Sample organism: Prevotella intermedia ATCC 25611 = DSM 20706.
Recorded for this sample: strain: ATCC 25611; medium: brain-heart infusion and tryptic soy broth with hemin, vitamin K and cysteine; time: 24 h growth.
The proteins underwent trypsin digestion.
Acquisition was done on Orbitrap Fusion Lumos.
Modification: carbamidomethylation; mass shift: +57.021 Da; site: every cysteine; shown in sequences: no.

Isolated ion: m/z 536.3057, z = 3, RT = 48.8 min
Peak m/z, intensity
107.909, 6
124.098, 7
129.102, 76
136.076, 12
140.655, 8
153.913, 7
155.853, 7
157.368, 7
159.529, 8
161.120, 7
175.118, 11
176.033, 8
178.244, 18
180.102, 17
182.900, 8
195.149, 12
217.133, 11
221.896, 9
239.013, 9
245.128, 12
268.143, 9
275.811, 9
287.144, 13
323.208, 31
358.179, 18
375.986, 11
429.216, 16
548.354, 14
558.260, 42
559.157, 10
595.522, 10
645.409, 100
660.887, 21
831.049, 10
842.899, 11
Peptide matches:
#1 [Delta:H(2)C(2)]-LM[Oxidation]AAELYKPFIIR (prob. 0.90)
Calculated monoisotopic mass: 1605.8953 Da
Mass error: -0.0 ppm
Cleavages seen: 7 of 12
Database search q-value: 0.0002
Precursor neutral mass: 1605.895 Da
Fragment annotation: 136.076 immonium Y | 175.118 y1+ | 217.133 internal PF-CO | 245.128 internal PF | 287.144 b2+ | 323.208 y5++ | 358.179 b3+ | 429.216 b4+ | 548.354 y4+ | 558.260 b5+ | 645.409 y5+ | 660.887 y11++